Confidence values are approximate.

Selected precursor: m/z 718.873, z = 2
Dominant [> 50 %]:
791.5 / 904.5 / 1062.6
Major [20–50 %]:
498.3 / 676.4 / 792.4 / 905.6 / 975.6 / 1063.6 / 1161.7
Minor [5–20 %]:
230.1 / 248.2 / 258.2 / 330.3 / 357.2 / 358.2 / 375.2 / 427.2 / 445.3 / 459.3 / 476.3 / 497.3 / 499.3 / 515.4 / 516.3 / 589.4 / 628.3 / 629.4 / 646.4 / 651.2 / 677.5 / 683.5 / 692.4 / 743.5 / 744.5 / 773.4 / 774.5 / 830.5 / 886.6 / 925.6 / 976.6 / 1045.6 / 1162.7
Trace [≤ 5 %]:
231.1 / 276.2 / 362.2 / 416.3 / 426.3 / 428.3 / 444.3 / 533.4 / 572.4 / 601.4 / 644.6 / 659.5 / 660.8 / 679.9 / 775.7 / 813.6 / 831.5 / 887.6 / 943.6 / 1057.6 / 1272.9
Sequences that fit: {"QFVSAIN[Deamidated]SINNTK": "99%"}
Mods: deamidation on N7
Molecular formula: C62H101N17O22
Monoisotopic mass: 1435.7307 Da
Explained intensity: 76%
Bonds covered: 9 of 12
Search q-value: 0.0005
Protein's organism: Mesomycoplasma hyopneumoniae
Neutral mass: 1435.731 Da
Order taken from the database: Q1-F2, N11-K13
Assignments: 230.1 y2-H2O+ | 258.2 b2-H2O+ | 276.2 b2+ | 357.2 b3-H2O+ | 358.2 b3-NH3+ | 362.2 y3+ | 375.2 b3+ | 444.3 b4-H2O+ | 445.3 b4-NH3+ | 459.3 y4-NH3+ | 476.3 y4+ | 515.4 b5-H2O+ | 516.3 b5-NH3+ | 533.4 b5+ | 589.4 y5+ | 628.3 b6-H2O+ | 646.4 b6+ | 676.4 y6+ | 677.5 y6+ M+1 | 743.5 b7-H2O+ | 773.4 y7-H2O+ | 791.5 y7+ | 792.4 y7+ M+1 | 830.5 b8-H2O+ | 886.6 y8-H2O+ | 904.5 y8+ | 905.6 y8+ M+1 | 943.6 b9-H2O+ | 975.6 y9+ | 976.6 y9+ M+1 | 1045.6 y10-NH3+ | 1057.6 b10-H2O+ | 1062.6 y10+ | 1063.6 y10+ M+1 | 1161.7 y11+ | 1162.7 y11+ M+1

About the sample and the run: Organisms in this study: Mesomycoplasma hyopneumoniae 232 and Mycoplasma feriruminatoris. Sample conditions: strain: 232; material: cells; medium: Hayflick medium without glucose with 0.5% sodium pyruvate; time: 48 h growth. Protease: trypsin. How were the spectra acquired? On LTQ Orbitrap Velos, using CID. MS2 resolution: low (0.5 m/z tolerance).